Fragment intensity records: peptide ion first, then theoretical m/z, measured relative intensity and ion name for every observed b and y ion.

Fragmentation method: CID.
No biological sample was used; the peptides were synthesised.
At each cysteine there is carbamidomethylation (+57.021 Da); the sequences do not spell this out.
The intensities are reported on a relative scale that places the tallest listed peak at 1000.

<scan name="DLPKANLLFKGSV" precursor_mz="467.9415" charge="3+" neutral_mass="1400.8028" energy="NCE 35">
<MZ>227.637 229.118 269.155 326.171 376.719 382.239 390.235 433.261 439.261 454.266 537.303 538.827 570.842 587.353 639.346 642.869 643.895 650.387 752.430</MZ>
<ab>11 183 21 75 54 11 21 151 32 32 398 129 11 1000 32 32 43 65 194</ab>
<assignment>"b4^2+" "b2" "y5^2+" "b3" "b7^2+" "y7^2+" "y4" "b8^2+" "y8^2+" "b4" "y5" "y10^2+" "b10^2+" "y11^2+" "b6" "b12^2+" "y12^2+" "y6" "b7"</assignment>
</scan>

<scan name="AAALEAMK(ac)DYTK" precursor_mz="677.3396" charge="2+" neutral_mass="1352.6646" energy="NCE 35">
<MZ>214.119 248.160 327.203 411.224 414.202 456.245 514.242 526.251 527.282 553.763 570.784 606.302 641.821 658.323 696.356 827.397 828.428 898.434 943.455 1027.476 1106.519 1140.561 1207.566 1211.598</MZ>
<ab>90 120 140 240 30 270 30 710 460 10 200 280 30 420 740 750 670 1000 170 800 240 130 320 50</ab>
<assignment>"b3" "y2" "b4" "y3" "y6^2+" "b5" "y8^2+" "y4" "b6" "b10^2+" "y9^2+" "y10^2+" "y11^2+" "b7" "y5" "y6" "b8" "y7" "b9" "y8" "b10" "y9" "b11" "y10"</assignment>
</scan>

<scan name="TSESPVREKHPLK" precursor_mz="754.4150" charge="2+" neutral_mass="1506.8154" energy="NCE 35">
<MZ>260.197 357.250 494.309 552.338 576.294 595.854 622.404 624.820 660.375 681.362 703.891 886.427 907.547 1014.521 1103.668 1151.580 1190.700 1361.717</MZ>
<ab>40 500 180 30 60 250 90 50 40 970 40 180 20 620 50 1000 10 20</ab>
<assignment>"y2" "y3" "y4" "y9^2+" "b10^2+" "y10^2+" "y5" "b11^2+" "y11^2+" "b12^2+" "y12^2+" "b8" "y7" "b9" "y9" "b10" "y10" "b12"</assignment>
</scan>

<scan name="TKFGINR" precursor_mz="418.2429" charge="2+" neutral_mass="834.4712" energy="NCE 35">
<MZ>230.150 289.162 367.719 377.218 402.246 459.267 606.336</MZ>
<ab>220 20 70 100 20 230 1000</ab>
<assignment>"b2" "y2" "y6^2+" "b3" "y3" "y4" "y5"</assignment>
</scan>

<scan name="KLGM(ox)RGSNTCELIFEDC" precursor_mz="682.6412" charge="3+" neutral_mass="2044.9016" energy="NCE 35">
<MZ>294.075 423.118 481.248 561.263 570.186 602.344 625.784 659.366 738.869 796.355 812.403 860.441 876.924 902.869 925.397 934.438 959.411 1186.475</MZ>
<ab>150 70 20 50 400 20 90 40 830 40 630 20 1000 20 50 860 30 30</ab>
<assignment>"y2" "y3" "b9^2+" "b10^2+" "y4" "b5" "b11^2+" "b6" "b13^2+" "y6" "b14^2+" "b8" "b15^2+" "y15^2+" "y7" "b16^2+" "y16^2+" "y9"</assignment>
</scan>

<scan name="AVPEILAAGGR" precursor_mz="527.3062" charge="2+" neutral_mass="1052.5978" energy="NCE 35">
<MZ>289.162 360.199 431.236 442.253 510.292 544.320 623.376 694.413 765.451 883.500</MZ>
<ab>40 40 30 1000 30 20 30 30 40 70</ab>
<assignment>"y3" "y4" "y5" "y9^2+" "b5" "y6" "b6" "b7" "b8" "y9"</assignment>
</scan>

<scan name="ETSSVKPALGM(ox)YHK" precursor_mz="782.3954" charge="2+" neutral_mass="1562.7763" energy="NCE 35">
<MZ>447.235 485.764 504.230 530.784 594.270 623.834 632.325 651.292 667.350 709.343 717.874 729.378 764.376 800.415 835.413 913.499 932.466 1060.561 1159.629 1280.619 1417.678</MZ>
<ab>17 172 52 34 34 34 17 86 86 224 517 34 1000 17 17 34 879 241 34 52 34</ab>
<assignment>"y3" "b10^2+" "b5" "y9^2+" "y4" "y11^2+" "b6" "y5" "y12^2+" "b13^2+" "y13^2+" "b7" "y6" "b8" "y7" "b9" "y8" "y9" "y10" "b12" "b13"</assignment>
</scan>

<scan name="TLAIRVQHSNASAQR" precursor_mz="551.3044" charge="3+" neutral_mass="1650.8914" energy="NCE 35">
<MZ>187.611 215.139 286.176 374.215 435.712 460.277 461.247 503.793 532.284 560.815 627.327 646.327 654.430 675.368 683.869 719.387 733.359 739.397 775.929 782.488 870.418 919.547</MZ>
<ab>110 50 20 10 40 60 40 70 90 40 50 100 10 40 130 1000 110 20 40 90 20 10</ab>
<assignment>"y3^2+" "b2" "b3" "y3" "y8^2+" "b8^2+" "y4" "b9^2+" "y5" "b10^2+" "y11^2+" "y6" "b6" "b13^2+" "y12^2+" "y13^2+" "y7" "b14^2+" "y14^2+" "b7" "y8" "b8"</assignment>
</scan>

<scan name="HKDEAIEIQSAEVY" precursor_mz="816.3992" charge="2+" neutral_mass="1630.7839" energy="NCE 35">
<MZ>266.161 281.150 381.188 410.192 481.229 510.231 532.772 568.261 576.288 581.268 611.807 676.328 694.352 696.320 725.862 823.394 936.479 938.447 1051.531 1064.537 1151.569 1222.606 1351.649</MZ>
<ab>10 10 10 10 30 30 20 30 30 50 50 490 200 100 1000 70 220 40 10 180 40 70 60</ab>
<assignment>"b2" "y2" "b3" "y3" "y4" "b4" "b9^2+" "y5" "b10^2+" "b5" "b11^2+" "b12^2+" "b6" "y6" "b13^2+" "b7" "b8" "y8" "y9" "b9" "b10" "b11" "b12"</assignment>
</scan>

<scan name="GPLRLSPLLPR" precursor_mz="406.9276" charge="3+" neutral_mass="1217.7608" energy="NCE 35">
<MZ>155.081 175.119 269.179 272.172 298.200 312.695 341.716 361.221 385.256 398.258 417.763 424.267 474.305 476.309 498.340 532.851 537.351 595.393 624.383 834.520</MZ>
<ab>20 10 10 190 1000 450 50 190 280 40 150 60 150 40 120 110 30 390 310 20</ab>
<assignment>"b2" "y1" "b5^2+" "y2" "y5^2+" "b6^2+" "y6^2+" "b7^2+" "y3" "y7^2+" "b8^2+" "b4" "b9^2+" "y8^2+" "y4" "y9^2+" "b5" "y5" "b6" "b8"</assignment>
</scan>

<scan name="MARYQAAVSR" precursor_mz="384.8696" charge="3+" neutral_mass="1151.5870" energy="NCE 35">
<MZ>175.119 181.113 203.085 216.632 252.150 262.151 325.658 359.186 361.219 396.695 397.711 432.257 446.229 475.762 503.294 511.281 522.249 650.308 721.345 792.382</MZ>
<ab>60 20 40 50 30 200 210 40 830 180 30 430 40 350 380 1000 20 50 60 30</ab>
<assignment>"y1" "y3^2+" "b2" "y4^2+" "y5^2+" "y2" "b5^2+" "b3" "y3" "b7^2+" "y7^2+" "y4" "b8^2+" "y8^2+" "y5" "y9^2+" "b4" "b5" "b6" "b7"</assignment>
</scan>

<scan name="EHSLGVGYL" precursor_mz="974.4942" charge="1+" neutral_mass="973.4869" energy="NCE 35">
<MZ>354.141 451.255 467.225 508.277 524.246 621.361 623.315 680.336 708.393 843.400 845.452</MZ>
<ab>20 20 60 60 100 160 550 200 200 1000 60</ab>
<assignment>"b3" "y4" "b4" "y5" "b5" "y6" "b6" "b7" "y7" "b8" "y8"</assignment>
</scan>